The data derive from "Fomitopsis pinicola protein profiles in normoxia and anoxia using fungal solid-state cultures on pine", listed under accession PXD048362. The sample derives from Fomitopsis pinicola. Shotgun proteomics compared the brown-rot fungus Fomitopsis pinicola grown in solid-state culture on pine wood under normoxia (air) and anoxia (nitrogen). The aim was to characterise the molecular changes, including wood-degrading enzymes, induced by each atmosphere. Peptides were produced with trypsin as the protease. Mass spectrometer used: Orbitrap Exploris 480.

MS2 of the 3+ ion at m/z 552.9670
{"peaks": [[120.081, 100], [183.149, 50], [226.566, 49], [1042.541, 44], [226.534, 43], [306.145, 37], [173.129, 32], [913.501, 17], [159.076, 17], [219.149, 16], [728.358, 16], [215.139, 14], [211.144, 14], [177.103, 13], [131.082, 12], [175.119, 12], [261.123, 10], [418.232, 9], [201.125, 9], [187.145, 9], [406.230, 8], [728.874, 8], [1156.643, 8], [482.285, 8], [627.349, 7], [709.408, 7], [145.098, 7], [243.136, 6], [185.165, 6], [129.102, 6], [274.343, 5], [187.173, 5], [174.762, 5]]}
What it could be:
* SAFVPIEGFNLHVAR [75%]
* SAFVPLEGFNLHVAR [25%]
The I/L forms fit the peaks equally well.
Annotation under the best match:
120.081 → immonium F
183.149 → PI-CO internal
1042.541 → y(9)
306.145 → b(3)
913.501 → y(8)
159.076 → b(2)
215.139 → IE-CO internal
211.144 → PI internal
131.082 → a(2)
175.119 → y(1)
482.285 → y(4)
709.408 → y(6)
243.136 → IE internal